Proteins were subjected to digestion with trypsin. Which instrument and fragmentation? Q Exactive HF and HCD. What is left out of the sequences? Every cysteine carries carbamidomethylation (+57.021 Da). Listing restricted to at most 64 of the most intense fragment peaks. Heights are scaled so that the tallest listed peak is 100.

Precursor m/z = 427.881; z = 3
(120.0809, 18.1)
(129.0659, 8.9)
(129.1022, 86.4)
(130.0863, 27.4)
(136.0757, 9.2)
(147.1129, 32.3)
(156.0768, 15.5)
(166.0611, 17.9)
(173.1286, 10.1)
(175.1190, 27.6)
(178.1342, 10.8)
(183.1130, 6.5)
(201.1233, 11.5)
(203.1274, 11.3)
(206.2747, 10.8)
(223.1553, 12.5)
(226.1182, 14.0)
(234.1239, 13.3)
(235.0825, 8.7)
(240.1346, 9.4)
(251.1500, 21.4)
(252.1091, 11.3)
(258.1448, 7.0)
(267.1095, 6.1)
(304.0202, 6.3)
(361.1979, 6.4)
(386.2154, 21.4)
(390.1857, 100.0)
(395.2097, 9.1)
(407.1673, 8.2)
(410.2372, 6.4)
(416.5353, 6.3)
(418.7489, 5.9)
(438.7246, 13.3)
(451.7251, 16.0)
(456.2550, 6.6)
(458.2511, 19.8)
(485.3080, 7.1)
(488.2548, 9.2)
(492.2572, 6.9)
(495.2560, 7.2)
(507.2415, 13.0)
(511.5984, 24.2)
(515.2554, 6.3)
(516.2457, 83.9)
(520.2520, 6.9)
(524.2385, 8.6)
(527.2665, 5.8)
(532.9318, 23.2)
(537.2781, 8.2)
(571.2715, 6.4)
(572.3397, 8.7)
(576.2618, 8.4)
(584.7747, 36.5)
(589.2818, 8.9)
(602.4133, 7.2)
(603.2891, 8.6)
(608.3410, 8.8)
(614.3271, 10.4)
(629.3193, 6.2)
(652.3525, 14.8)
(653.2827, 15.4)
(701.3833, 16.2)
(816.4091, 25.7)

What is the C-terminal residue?
R (arginine).

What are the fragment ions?
y1 175.1190 | a2 223.1553 | b2 251.1500 | y2 361.1979 | y8(3+) 390.1857 | y6(2+) 451.7251 | y3 458.2511 | y7-H2O(2+) 507.2415 | y7(2+) 516.2457 | y8-NH3(2+) 576.2618 | y8(2+) 584.7747

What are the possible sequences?
LHEQCRPWR
How sure: 99%